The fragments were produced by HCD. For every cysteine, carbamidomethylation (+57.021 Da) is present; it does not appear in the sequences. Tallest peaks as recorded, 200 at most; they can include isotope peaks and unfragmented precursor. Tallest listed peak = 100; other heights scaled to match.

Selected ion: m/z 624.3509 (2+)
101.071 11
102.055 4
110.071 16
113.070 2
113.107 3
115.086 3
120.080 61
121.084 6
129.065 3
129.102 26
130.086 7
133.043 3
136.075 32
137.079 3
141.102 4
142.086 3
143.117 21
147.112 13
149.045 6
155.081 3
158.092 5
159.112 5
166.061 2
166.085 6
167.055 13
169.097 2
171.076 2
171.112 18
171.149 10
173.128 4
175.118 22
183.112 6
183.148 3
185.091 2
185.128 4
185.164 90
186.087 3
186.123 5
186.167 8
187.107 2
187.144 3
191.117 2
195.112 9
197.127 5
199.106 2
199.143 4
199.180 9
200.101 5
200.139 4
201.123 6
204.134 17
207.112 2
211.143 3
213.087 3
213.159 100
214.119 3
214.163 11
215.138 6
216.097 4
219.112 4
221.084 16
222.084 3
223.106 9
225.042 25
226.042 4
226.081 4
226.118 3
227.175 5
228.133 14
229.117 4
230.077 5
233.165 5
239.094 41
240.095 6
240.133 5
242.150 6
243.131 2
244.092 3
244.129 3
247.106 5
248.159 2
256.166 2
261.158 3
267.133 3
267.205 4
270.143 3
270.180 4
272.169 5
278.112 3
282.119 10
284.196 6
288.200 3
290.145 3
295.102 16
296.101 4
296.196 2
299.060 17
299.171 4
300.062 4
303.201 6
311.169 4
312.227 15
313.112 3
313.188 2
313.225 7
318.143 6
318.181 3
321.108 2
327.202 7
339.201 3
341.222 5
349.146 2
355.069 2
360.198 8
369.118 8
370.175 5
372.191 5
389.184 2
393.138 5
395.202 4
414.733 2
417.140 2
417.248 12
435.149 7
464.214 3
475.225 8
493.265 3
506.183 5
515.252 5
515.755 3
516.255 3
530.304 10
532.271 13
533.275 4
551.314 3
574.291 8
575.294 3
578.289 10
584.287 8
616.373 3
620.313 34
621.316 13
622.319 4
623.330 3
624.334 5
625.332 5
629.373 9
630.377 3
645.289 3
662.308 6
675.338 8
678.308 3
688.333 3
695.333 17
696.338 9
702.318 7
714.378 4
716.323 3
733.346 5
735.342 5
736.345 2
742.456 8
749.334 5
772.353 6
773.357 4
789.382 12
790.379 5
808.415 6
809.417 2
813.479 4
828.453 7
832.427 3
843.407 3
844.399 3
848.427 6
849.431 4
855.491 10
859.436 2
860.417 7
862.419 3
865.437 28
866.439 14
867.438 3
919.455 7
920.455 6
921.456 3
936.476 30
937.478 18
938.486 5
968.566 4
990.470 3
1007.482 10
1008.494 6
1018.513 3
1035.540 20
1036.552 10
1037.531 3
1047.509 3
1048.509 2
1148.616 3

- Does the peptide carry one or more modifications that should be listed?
  None.

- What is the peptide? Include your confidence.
  VLVAGLYDNVGK [secure, 99%]

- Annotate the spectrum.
  147.112 → y1+
204.134 → y2+
303.201 → y3+
417.248 → y4+
532.271 → y5+
695.333 → y6+
808.415 → y7+
865.437 → y8+
936.476 → y9+
1035.540 → y10+
1148.616 → y11+
213.159 → b2+
312.227 → b3+
129.102 → y1-H2O+
130.086 → y1-NH3+
186.123 → y2-H2O+
187.107 → y2-NH3+
678.308 → y6-NH3+
919.455 → y9-NH3+
1018.513 → y10-NH3+
185.164 → a2+
228.133 → internal VAG
242.150 → internal AGL
284.196 → internal LVA
393.138 → internal YDN
136.075 → Y immonium
137.079 → Y immonium iso1
186.167 → a2+ iso1
214.163 → b2+ iso1
533.275 → y5+ iso1
696.338 → y6+ iso1
809.417 → y7+ iso1
866.439 → y8+ iso1
867.438 → y8+ iso2
920.455 → y9-NH3+ iso1
921.456 → y9-NH3+ iso2
937.478 → y9+ iso1
938.486 → y9+ iso2
1036.552 → y10+ iso1
Further peaks fit a co-eluting peptide: VVQALDPFNSR (2+), giving y1+ 175.118, b2+ 199.143, b3+ 327.202, y5+ 620.313, y6+ 735.342, y7+ 848.427